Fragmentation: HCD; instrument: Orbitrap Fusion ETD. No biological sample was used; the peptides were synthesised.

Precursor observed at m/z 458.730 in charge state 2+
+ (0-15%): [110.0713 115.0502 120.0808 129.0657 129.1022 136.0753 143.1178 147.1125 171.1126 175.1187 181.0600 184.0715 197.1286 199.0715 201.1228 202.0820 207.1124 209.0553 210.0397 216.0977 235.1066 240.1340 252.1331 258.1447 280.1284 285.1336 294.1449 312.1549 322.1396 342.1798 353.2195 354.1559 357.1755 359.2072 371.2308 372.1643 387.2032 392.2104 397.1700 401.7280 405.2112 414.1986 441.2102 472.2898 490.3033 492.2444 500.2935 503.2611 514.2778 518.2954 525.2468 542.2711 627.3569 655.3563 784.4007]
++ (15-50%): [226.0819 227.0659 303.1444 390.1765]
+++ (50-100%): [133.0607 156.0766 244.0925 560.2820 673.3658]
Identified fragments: {"y1 +H": 156.0766, "y2 +F": 303.1444, "y3 +S": 390.1765, "y4 +L": 503.2611, "y4^2": 252.1331, "y5 +G": 560.2820, "y6 +L": 673.3658, "b2 +DQ": 244.0925, "b3 +L": 357.1755, "b4 +G": 414.1986, "y2-18": 285.1336, "y3-18": 372.1643, "y5-18": 542.2711, "y6-18": 655.3563, "y7-17": 784.4007, "y7-18^2": 392.2104, "b2-18": 226.0819, "b2-17": 227.0659, "b4-17": 397.1700, "a2": 216.0977, "internal LG-28": 143.1178, "internal LG": 171.1126, "internal LS": 201.1228, "internal SF-28": 207.1124, "internal SF": 235.1066, "internal GLS-18": 240.1340, "internal GLS": 258.1447, "internal LGLS": 371.2308, "internal GLSF": 405.2112, "H immonium": 110.0713, "F immonium": 120.0808}
Assignment: DQLGLSFH
Assignment confidence: 0.99
Formula: C41H61N11O13 | Theoretical neutral mass: 915.4450 Da | Backbone bonds with an ion: 6 of 7 | Measured neutral mass: 915.445 Da | Stretches of unproven order: D1-Q2